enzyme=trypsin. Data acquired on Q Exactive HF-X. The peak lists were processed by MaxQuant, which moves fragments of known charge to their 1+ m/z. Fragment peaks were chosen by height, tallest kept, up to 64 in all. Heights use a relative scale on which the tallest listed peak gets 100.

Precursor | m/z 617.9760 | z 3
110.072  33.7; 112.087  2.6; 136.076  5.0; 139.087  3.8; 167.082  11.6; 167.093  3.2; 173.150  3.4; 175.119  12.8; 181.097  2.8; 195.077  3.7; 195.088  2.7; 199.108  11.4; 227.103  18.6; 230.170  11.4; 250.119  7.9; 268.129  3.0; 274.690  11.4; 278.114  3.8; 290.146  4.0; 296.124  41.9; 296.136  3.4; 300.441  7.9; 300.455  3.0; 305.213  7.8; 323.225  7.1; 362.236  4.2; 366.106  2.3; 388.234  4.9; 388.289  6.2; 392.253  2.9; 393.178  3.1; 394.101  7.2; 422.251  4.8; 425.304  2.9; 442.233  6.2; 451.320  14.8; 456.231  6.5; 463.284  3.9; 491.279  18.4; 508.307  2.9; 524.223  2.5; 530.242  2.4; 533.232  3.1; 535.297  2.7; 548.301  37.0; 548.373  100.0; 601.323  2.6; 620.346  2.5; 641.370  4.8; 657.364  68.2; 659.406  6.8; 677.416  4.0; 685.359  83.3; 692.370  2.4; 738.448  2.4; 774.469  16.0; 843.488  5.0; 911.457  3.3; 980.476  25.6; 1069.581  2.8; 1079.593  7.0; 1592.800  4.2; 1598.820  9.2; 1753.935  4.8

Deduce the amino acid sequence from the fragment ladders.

With m/z 617.9760 and charge 3+, the precursor has a neutral mass of 1850.906 Da.

y series from the C-terminal end, starting value H2O + H+ (19.018):
y1 451.320: +432.302 = K(+304.21)
y2 548.373: +97.053 = P
y3 677.416: +129.043 = E
y4 774.469: +97.053 = P
Subtract the last y ion from the whole peptide (MH+): 1077.44 = a gap that this step does not resolve

b ladder, read from the N-terminal end, beginning with a proton (1.007):
b1 362.236: +361.229 = G with the terminal +304.21
b2 491.279: +129.043 = E
b3 548.301: +57.022 = G
b4 685.359: +137.058 = H
b6 911.457: +226.098 = a mass that would fit E + P

Given the precursor mass, the b ion at 911.457 and the y ion at 774.469 break bonds that are 166.99 apart: S(+79.97)

Together the steps give (tmtpro)-GEGH[gap 226.098]S(ph)PEPK(tmtpro), with each open stretch written as its mass.

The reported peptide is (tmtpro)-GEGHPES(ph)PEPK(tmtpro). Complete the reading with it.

226.098 = PE (calculated 226.095)
The whole peptide comes to 1850.906 Da, against 1850.906 measured.

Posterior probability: 0.99
Marked peaks:
451.320 → y1 +K(tmtpro)
548.373 → y2 +P
274.690 → y2^2+
677.416 → y3 +E
774.469 → y4 +P
362.236 → b1 +(tmtpro)-G
491.279 → b2 +E
548.301 → b3 +G
685.359 → b4 +H
911.457 → b6 +PE
456.231 → b6^2+
659.406 → y3-18
843.488 → y5-98
422.251 → y5-98^2+
1069.581 → y7-98
535.297 → y7-98^2+
980.476 → b7-98
463.284 → a2
657.364 → a4
167.093 → GH-28 internal
195.088 → GH internal
199.108 → PE-28 internal
227.103 → PE internal
394.101 → PES(ph) internal
110.072 → immonium H
305.213 → intact tag